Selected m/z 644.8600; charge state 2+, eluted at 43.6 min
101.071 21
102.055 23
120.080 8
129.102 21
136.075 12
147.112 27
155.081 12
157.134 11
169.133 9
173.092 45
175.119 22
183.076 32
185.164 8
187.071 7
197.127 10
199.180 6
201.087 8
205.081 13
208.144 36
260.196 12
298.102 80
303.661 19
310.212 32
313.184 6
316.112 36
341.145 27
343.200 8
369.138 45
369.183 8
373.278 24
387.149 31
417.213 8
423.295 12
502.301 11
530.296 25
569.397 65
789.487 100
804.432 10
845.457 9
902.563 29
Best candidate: EADAIGYPVLLK
Posterior probability: 0.99
Other contenders: none
Modified residues: none; Elemental formula: C60H97N13O18; Intensity explained: 72%; Backbone bonds with an ion: 8 of 11; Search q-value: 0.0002; Observed mass: 1287.705 Da; Residues the ladder does not order: E1-A2, G6-Y7, P8-V9
Fragment matches:
ion	m/z
y7	789.487
b3-18	298.102
y5	569.397
a2	173.092
b4-18	369.138
b3	316.112
int(PVL)	310.212
b2-18	183.076
b4	387.149
y8	902.563
y1	147.112
y3	373.278
a1	102.055
y1-18	129.102
int(PVLL)	423.295
immonium Y	136.075
y2	260.196
int(PV)	197.127
int(PV-28)	169.133
b2	201.087
int(GYPV)	417.213
int(AD)	187.071

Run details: Sample origin: Burkholderia sp. H5.7(2011). The sample: strain: SRS-46; genome: SAMN08567954; material: cells; treatment: untreated (no uranium); dose: 0 µM uranium; time: 1 day; medium: 4 M medium with 0.04% yeast extract. Digestion enzyme: trypsin. Data were collected on Q Exactive.